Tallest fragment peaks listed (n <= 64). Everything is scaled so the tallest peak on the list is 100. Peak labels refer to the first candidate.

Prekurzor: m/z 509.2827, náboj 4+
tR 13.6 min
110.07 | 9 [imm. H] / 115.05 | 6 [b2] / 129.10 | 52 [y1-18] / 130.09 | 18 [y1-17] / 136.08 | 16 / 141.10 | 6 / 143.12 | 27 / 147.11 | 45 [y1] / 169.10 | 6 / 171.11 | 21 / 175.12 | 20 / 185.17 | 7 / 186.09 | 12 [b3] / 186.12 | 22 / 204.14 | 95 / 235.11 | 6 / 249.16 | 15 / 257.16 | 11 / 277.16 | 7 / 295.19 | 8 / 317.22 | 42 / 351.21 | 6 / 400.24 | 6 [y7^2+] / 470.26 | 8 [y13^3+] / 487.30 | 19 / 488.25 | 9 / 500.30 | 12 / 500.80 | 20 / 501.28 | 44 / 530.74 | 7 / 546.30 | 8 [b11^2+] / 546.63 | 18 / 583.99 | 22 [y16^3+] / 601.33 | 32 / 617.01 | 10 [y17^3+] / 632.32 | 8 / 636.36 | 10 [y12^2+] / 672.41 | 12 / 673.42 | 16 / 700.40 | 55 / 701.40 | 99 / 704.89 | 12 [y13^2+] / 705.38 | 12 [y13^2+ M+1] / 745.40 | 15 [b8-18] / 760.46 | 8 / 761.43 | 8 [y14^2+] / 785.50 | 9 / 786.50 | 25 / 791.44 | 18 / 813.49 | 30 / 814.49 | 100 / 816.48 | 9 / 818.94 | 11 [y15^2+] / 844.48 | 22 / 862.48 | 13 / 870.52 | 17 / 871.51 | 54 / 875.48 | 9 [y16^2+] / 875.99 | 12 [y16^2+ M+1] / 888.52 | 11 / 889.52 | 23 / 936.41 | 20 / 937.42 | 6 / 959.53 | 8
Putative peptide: GGAVLDIHAEKGSPNKELAK
Probability correct: 0.99
Other candidates: none
Modifications: none
Chemical formula: C88H148N26O29
Monoisotopic mass: 2033.0906 Da
Error: +5.5 ppm
Explained intensity: 21%
Bond coverage: 10 of 19
Protein: Conserved hypothetical archaeal protein (MMP1223, Q6LXX3)
Protein's organism: Methanococcus maripaludis
Neutral mass: 2033.102 Da
Stretches of unproven order: A9-K11, G12-S13, P14-A19

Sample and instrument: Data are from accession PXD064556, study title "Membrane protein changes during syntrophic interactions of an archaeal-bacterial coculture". The study covers Nitratidesulfovibrio vulgaris str. Hildenborough and Methanococcus maripaludis S2. Proteolysis was carried out with trypsin. How were the spectra acquired? On Orbitrap Exploris 480, using HCD.